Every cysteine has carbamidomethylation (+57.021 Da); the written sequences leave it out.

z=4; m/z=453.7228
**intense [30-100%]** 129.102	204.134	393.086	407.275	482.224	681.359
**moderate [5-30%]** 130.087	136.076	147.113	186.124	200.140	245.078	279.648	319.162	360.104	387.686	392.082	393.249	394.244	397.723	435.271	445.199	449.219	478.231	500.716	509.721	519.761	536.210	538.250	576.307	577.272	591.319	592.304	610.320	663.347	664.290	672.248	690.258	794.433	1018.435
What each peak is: y1 = 147.113, y2 = 204.134, y3 = 319.162, y4 = 482.224, y5 = 610.320, y6 = 681.359, y7++ = 397.723, y9++ = 519.761, y10++ = 577.272, y14+++ = 538.250, b2 = 200.140, b5++ = 279.648, b7++ = 387.686, b8++ = 445.199, b9 = 1018.435, b9++ = 509.721, y1-H2O = 129.102, y1-NH3 = 130.087, y2-H2O = 186.124, y5-H2O = 592.304, y6-H2O = 663.347, b9-H2O++ = 500.716, p-H2O++++ = 449.219, int. DE = 245.078, int. DDE = 360.104, int. AKYD = 478.231, immonium Y = 136.076
Peptide call: AKKDDTDDEIAKYDGK
Match probability: 99%
Theoretical neutral mass: 1810.8585 Da
Intensity explained: 68%
Backbone bonds with an ion: 12 of 15
Source protein: Calnexin (CANX, P27824)
Order not shown by the fragments: A1-K2, K3-D5

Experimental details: Species: Homo sapiens. Digested with trypsin. Fragmentation | HCD.